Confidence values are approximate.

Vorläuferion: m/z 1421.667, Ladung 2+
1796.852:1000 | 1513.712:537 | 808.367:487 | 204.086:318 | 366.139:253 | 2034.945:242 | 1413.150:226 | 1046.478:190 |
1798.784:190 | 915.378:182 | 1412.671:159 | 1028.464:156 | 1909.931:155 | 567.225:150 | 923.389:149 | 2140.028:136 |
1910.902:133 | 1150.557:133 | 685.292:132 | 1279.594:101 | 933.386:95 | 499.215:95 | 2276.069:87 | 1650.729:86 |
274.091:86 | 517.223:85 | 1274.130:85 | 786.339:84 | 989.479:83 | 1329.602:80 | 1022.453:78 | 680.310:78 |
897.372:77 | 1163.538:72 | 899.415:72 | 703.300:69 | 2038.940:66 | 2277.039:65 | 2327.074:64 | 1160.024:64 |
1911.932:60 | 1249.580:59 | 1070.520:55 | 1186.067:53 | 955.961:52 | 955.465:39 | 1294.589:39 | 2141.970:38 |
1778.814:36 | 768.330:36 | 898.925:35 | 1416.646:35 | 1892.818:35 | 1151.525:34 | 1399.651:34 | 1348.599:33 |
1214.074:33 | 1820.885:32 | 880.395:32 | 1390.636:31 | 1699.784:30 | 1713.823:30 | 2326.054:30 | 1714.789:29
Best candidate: SGAQ(+0.98)ATWTELPWPHEKVDGALC(+57.02)MEK, 0.95
Calculated mass: 2841.3102 Da | Matched intensity: 74% | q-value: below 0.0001 | Protein match: Hemopexin (HPX, P02790) | Measured neutral mass: 2841.319 Da
Fragment assignments:
1796.852:1000 y15 | 1513.712:537 y13 | 808.367:487 y7 | 204.086:318 n/a | 366.139:253 n/a | 2034.945:242 b18 | 1413.150:226 precursor-NH3(2+) | 1046.478:190 b10 |
1798.784:190 n/a | 915.378:182 b9-H2O | 1412.671:159 precursor-H2O(2+) | 1028.464:156 b10-H2O | 1909.931:155 y16 | 567.225:150 y4 | 923.389:149 y8 | 2140.028:136 y18 |
1910.902:133 n/a | 1150.557:133 y10 | 685.292:132 b7-H2O | 1279.594:101 y11 | 933.386:95 b9 | 499.215:95 b6-H2O | 2276.069:87 b21 | 1650.729:86 n/a |
274.091:86 n/a | 517.223:85 b6 | 1274.130:85 n/a | 786.339:84 b8-H2O | 989.479:83 n/a | 1329.602:80 b12 | 1022.453:78 y9 | 680.310:78 y5 |
897.372:77 n/a | 1163.538:72 y19(2+) | 899.415:72 n/a | 703.300:69 b7 | 2038.940:66 y17 | 2277.039:65 n/a | 2327.074:64 y19 iso1 | 1160.024:64 n/a |
1911.932:60 n/a | 1249.580:59 y21(2+) | 1070.520:55 y18(2+) | 1186.067:53 n/a | 955.961:52 y16(2+) iso1 | 955.465:39 y16(2+) | 1294.589:39 n/a | 2141.970:38 n/a |
1778.814:36 y15-H2O | 768.330:36 n/a | 898.925:35 y15(2+) | 1416.646:35 y12 | 1892.818:35 n/a | 1151.525:34 n/a | 1399.651:34 y12-NH3 | 1348.599:33 b24(2+) |
1214.074:33 y20(2+) | 1820.885:32 b16 | 880.395:32 n/a | 1390.636:31 n/a | 1699.784:30 y14 | 1713.823:30 n/a | 2326.054:30 y19 | 1714.789:29 n/a

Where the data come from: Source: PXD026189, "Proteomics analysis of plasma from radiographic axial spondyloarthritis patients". The sample was prepared from Homo sapiens. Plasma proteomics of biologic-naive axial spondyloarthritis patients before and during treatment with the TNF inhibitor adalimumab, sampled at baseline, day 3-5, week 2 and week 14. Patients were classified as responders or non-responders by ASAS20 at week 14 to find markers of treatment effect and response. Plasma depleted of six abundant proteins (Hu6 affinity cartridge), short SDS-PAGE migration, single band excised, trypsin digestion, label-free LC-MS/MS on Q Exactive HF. Sample details: material: depleted plasma; treatment: adalimumab; clinical group: axial spondyloarthritis, non-responder. The protein sample was treated with trypsin for digestion. Acquisition instrument: Q Exactive HF.